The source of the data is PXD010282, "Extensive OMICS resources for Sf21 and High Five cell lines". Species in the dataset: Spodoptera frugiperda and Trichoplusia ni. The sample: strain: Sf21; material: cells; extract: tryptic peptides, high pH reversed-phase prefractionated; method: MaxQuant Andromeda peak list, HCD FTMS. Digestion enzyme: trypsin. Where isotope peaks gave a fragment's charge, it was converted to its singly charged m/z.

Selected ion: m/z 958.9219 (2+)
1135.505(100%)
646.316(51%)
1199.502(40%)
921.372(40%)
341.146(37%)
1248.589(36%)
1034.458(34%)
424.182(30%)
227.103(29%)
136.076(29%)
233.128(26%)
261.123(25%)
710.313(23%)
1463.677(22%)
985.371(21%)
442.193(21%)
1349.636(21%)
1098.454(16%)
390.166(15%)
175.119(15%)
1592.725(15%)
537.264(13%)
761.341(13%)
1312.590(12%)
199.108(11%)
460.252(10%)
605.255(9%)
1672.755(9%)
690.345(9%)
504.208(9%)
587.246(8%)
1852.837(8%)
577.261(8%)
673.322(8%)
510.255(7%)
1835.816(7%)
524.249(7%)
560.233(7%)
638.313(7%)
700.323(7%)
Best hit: YPENTITLC(+57.02)DGETTM(+15.99)R, 99%
Molecular formula: C78H125N21O31S2
Backbone bonds with an ion: 10 of 15
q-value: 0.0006
Neutral mass: 1915.829 Da
Residues whose order the peaks leave open: Y1-P2, C9-D10, G11-E12, T13-M15
Annotated peaks: 1135.505 y10-CH4SO, 646.316 y6-CH4SO, 1199.502 y10, 921.372 y8-CH4SO, 341.146 int PEN, 1248.589 y11-CH4SO, 1034.458 y9-CH4SO, 136.076 imm(Y), 233.128 a2, 261.123 b2, 710.313 y6, 1463.677 y13-CH4SO, 985.371 y8, 442.193 int PENT, 1349.636 y12-CH4SO, 1098.454 y9, 390.166 b3, 175.119 y1, 1592.725 y14-CH4SO, 761.341 y7-CH4SO, 1312.590 y11, 460.252 y4-CH4SO, 605.255 b5, 504.208 b4, 587.246 b5-H2O, 577.261 a5, 524.249 y4, 700.323 b6-H2O